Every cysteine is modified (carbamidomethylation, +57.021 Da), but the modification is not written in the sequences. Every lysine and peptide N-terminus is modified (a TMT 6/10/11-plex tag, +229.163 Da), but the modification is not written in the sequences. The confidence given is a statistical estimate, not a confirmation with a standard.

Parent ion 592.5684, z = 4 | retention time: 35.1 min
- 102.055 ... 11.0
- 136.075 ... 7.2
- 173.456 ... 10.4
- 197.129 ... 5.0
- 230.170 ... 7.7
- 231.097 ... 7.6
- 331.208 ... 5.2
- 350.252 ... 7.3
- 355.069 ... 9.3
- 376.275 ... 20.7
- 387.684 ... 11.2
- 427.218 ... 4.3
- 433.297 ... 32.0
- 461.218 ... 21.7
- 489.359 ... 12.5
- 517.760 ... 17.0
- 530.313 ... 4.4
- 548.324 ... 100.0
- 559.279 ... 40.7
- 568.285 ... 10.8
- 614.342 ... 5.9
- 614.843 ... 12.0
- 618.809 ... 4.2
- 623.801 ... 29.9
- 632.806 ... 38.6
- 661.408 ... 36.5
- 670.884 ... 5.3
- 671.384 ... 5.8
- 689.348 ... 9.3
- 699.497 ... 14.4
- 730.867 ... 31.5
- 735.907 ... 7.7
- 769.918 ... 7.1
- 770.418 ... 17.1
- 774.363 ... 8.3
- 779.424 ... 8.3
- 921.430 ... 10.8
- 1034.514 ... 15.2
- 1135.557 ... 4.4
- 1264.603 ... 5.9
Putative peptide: EHYDFLTELTEVLN(deam)GK (firm, 99%)
Modified residues: deamidation on N14; Chemical formula: C102[13C]8H169N21[15N]2O34; Monoisotopic mass: 2366.2411 Da; Precursor error: +1.4 ppm; Explained intensity: 78%; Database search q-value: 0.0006; Protein match: Metalloreductase STEAP4 (STEAP4, Q687X5); Position in protein: 84-99; Protein's organism: Homo sapiens
Fragment annotation:
102.055: immonium E
136.075: immonium Y
230.170: tag ion
231.097: int(TE)
331.208: y4++
376.275: y1
387.684: b4++
433.297: y2
461.218: b5++
517.760: b6++
530.313: y3-H2O
548.324: y3
559.279: b7-H2O++
568.285: b7++
623.801: b8-H2O++
632.806: b8++
661.408: y4
689.348: b9++
730.867: b10-H2O++
774.363: b4
921.430: b5
1034.514: b6
1135.557: b7
1264.603: b8

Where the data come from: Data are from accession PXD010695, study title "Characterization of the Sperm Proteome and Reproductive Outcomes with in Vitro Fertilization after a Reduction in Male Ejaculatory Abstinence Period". The sample analysed here came from Homo sapiens. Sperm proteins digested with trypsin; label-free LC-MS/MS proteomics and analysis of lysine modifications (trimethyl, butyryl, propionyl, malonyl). The sample: material: sperm from semen; clinical group: normal. Cleaved with trypsin. Which instrument and fragmentation? Orbitrap Fusion and HCD.